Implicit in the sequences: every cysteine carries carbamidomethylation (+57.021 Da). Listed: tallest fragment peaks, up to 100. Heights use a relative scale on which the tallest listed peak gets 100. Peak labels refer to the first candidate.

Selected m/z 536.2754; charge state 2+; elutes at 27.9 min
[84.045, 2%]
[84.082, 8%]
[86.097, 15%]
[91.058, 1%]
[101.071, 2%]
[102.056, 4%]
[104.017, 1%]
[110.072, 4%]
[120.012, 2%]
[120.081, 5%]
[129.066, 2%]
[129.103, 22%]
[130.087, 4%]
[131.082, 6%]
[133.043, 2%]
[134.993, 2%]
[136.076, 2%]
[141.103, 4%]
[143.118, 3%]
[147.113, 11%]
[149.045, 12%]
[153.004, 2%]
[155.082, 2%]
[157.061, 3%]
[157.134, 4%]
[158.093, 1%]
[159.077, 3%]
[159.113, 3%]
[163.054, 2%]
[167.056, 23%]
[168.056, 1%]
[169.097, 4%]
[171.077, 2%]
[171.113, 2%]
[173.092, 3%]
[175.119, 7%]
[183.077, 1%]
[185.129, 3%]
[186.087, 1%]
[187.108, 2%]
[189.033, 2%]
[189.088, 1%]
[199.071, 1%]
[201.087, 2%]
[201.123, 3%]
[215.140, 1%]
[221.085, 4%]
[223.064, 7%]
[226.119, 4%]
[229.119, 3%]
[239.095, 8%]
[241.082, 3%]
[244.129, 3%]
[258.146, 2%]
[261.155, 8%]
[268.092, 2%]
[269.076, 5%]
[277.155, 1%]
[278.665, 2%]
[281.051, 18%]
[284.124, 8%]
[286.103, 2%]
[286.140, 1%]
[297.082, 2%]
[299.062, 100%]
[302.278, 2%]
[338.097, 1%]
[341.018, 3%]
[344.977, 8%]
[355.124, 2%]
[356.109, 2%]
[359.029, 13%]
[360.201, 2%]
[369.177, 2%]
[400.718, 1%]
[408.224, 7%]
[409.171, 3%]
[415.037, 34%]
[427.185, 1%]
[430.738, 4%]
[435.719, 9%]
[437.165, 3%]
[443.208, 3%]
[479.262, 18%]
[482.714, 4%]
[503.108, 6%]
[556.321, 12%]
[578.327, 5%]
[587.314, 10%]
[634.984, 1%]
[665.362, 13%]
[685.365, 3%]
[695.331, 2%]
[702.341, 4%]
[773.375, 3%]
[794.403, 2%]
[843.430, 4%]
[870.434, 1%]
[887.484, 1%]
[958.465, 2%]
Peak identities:
mz,ion
175.12,y1 +R
360.20,y3 +AN
556.32,y5 +PV
278.67,y5^2
685.37,y6 +E
843.43,y8 +GT
958.47,y9 +D
229.12,b2 +LD
286.14,b3 +G
158.09,y1-NH3
369.18,b4-H2O
201.12,a2
258.15,a3
84.05,Imm-E-H2O
86.10,Imm-L/I
102.06,Imm-E
Sequence: LDGTEPVANR
Est. probability: 90%
Other contenders: nothing close
Modifications: none | Calculated monoisotopic mass: 1070.5356 Da | Precursor mass error: +0.6 ppm | Bond coverage: 7 of 9 | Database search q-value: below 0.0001 | From protein: Glcerophosphoryl diester phosphodiesterase (Esi_0132_0065, D8LEM7) | Position in protein: 98-107 | Species: Ectocarpus siliculosus

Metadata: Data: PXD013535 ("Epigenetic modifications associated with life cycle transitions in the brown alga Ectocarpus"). The biological source of the sample is Ectocarpus siliculosus. Conditions of this sample: strain: Ec32; material: histones from isolated nuclei; extract: acid-extracted histones, SDS-PAGE gel band, protease digest. Peptides were produced with trypsin as the protease. Instrument used: Q Exactive HF-X. Fragmentation used: HCD.